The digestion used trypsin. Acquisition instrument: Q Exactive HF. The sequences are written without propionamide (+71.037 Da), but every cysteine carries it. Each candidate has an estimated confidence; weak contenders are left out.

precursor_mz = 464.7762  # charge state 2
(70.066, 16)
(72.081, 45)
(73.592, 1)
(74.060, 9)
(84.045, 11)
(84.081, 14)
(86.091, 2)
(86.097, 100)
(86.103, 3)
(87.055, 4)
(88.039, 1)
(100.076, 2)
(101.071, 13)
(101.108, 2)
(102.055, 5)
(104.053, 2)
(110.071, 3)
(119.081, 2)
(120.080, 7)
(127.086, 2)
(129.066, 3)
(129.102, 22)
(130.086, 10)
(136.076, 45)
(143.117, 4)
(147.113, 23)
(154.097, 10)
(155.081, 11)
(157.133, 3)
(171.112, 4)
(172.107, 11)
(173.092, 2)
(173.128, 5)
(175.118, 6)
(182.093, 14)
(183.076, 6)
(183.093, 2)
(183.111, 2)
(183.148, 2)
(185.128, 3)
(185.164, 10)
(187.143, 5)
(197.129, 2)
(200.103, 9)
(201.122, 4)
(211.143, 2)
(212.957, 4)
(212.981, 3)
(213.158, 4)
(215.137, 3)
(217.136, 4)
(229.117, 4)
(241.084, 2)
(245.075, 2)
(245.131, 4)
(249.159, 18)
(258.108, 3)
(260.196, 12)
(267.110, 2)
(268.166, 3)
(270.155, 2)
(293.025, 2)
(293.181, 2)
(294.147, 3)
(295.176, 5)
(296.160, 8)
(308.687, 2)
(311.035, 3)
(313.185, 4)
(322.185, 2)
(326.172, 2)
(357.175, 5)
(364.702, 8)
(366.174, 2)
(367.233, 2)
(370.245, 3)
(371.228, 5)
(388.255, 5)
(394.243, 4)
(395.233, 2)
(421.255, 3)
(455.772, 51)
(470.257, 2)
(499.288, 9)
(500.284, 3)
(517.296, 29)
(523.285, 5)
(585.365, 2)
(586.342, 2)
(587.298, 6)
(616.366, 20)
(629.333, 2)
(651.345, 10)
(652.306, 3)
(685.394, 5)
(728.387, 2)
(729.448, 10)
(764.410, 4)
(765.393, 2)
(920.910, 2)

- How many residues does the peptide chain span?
  The peptide has 8 residues.

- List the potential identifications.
  QALVEQLK [99%]

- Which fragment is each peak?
  86.097: immonium L/I, 455.772: prec-H2O²⁺, 72.081: immonium V, 517.296: y4, 147.113: y1, 129.102: y1-H2O, 616.366: y5, 182.093: b2-H2O, 84.081: immonium K-NH3, 101.071: a1, 260.196: y2, 84.045: immonium E-H2O, 172.107: a2, 130.086: y1-NH3, 729.448: y6, 185.164: internal LV-CO, 651.345: b6-H2O, 200.103: b2, 499.288: y4-H2O, 296.160: b3-NH3, 183.076: b2-NH3, 523.285: b5-H2O, 388.255: y3, 102.055: immonium E, 295.176: b3-H2O, 371.228: y3-NH3, 357.175: internal VEQ, 213.158: internal LV, 201.122: internal VE-CO, 229.117: internal VE, 313.185: b3, 394.243: b4-H2O, 258.108: internal EQ, 370.245: y3-H2O, 157.133: internal AL-CO, 185.128: internal AL, 395.233: b4-NH3, 308.687: y5²⁺, 101.108: immonium K, 470.257: internal LVEQ